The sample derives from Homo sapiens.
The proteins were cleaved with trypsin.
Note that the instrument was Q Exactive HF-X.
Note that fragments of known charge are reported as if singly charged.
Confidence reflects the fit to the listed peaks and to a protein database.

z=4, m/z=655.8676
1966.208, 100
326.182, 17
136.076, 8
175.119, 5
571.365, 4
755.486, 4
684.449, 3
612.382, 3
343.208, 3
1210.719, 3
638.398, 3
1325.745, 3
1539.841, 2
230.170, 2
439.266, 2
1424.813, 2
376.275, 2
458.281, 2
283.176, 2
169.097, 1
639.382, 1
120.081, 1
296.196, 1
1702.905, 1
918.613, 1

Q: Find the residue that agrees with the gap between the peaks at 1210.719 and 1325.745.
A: Here the gap is 115.026, a match for aspartate (D) with its residue mass of 115.027.

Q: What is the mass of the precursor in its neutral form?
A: That works out to 2619.441 Da: (m/z − 1.00728) × 4.

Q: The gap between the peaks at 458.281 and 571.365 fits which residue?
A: The distance between the peaks is 113.084, which fits the residue mass of leucine or isoleucine (L/I), 113.084.

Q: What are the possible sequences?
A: {"[TMT6plex]-DLLIAYYDVDYEK[TMT6plex]NAK[TMT6plex]": "99%"}

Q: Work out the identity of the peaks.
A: 376.275 -> y1, 918.613 -> y4, 1210.719 -> y6, 1325.745 -> y7, 1424.813 -> y8, 1539.841 -> y9, 1702.905 -> y10, 458.281 -> b2, 571.365 -> b3, 684.449 -> b4, 755.486 -> b5, 136.076 -> immonium Y, 230.170 -> intact tag

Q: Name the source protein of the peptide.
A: Protein disulfide-isomerase A3 (PDIA3, P30101), residues 259 to 274.

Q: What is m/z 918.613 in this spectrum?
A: For m/z 918.613, the assignment is y4: the last 4 residues (KNAK), charge 1+.

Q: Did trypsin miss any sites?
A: It contains 1, located after K13.

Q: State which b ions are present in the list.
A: b2, b3, b4 and b5.